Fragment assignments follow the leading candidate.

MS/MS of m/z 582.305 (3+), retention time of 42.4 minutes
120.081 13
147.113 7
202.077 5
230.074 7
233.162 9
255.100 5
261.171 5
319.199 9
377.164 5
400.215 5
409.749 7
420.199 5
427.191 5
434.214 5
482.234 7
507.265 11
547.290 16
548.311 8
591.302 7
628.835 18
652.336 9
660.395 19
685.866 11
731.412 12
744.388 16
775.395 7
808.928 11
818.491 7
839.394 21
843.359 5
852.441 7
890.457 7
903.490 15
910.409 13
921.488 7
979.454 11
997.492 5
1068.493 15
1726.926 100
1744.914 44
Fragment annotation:
147.113 y(1)
319.199 y(3)
434.214 y(4)
547.290 y(5)
660.395 y(6)
731.412 y(7)
818.491 y(8)
409.749 y(8)^2
744.388 y(14)^2
808.928 y(15)^2
628.835 y(12)-NH3^2
685.866 y(13)-H2O^2
839.394 b(7)-NH3
420.199 b(7)-NH3^2
910.409 b(8)-NH3
997.492 b(9)-NH3
1068.493 b(10)-NH3
591.302 b(11)-NH3^2
1744.914 p
Plausible peptides:
1) QEVDRLDASAILDTAK - 99%
Monoisotopic mass: 1743.9003 Da
Explained intensity: 49%
Bonds covered: 9 of 15
Precursor neutral mass: 1743.893 Da

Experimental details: Proteolytic enzyme: trypsin.